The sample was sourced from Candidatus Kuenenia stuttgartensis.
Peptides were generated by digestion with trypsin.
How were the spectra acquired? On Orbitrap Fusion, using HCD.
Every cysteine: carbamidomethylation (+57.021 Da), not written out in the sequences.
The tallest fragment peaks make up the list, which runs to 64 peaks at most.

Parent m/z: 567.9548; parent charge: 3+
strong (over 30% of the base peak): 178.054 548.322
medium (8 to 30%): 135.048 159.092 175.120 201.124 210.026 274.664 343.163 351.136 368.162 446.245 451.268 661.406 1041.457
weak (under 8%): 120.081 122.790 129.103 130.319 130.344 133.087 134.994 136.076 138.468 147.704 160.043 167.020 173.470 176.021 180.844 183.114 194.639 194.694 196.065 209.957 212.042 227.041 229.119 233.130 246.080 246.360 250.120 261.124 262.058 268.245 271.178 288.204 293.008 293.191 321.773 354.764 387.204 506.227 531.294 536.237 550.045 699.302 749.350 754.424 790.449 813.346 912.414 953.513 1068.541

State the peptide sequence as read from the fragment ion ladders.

Precursor m/z 567.9548 at 3+ works out to 1700.843 Da neutral mass.

For the y series, read from the C-terminus and start from water plus a proton (19.018):
y1 175.120: +156.102 = R
y2 288.204: +113.084 = L/I
y3 451.268: +163.064 = Y
y4 548.322: +97.054 = P
y5 661.406: +113.084 = L/I
y6 790.449: +129.043 = E
y7 953.513: +163.064 = Y
y8 1068.541: +115.028 = D
Step from the last y ion to MH+: 633.31 = a stretch that the mass alone does not identify

b series, read from the N-terminus, starting from a proton (1.007):
b2 229.119: +228.112 = a mass that would fit D + L/I, or E + V, or M + P
b3 343.163: +114.044 = N
b4 506.227: +163.064 = Y
b6 749.350: +243.123 = a mass that would fit D + K, or R + S
b7 912.414: +163.064 = Y
b8 1041.457: +129.043 = E

Between the cleavages of b 506.227 and y 1068.541, by the precursor mass: 128.09 = K

What the steps support is [228.112 Da]NYKDYELPYLR; they leave the rest open. Leu and Ile weigh the same, so both are written L.

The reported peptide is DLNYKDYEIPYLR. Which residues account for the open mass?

228.112 Da is DL, whose residues add up to 228.111.
Peptide mass: 1700.841 Da (calculated).

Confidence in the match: 99%
Ion assignments: 136.076: imm. Y | 175.120: y1+ | 201.124: a2+ | 229.119: b2+ | 233.130: internal PY-CO | 261.124: internal PY | 271.178: y2-NH3+ | 274.664: y4++ | 288.204: y2+ | 343.163: b3+ | 451.268: y3+ | 506.227: b4+ | 531.294: y4-NH3+ | 536.237: internal KDYE | 548.322: y4+ | 661.406: y5+ | 749.350: b6+ | 790.449: y6+ | 912.414: b7+ | 953.513: y7+ | 1041.457: b8+ | 1068.541: y8+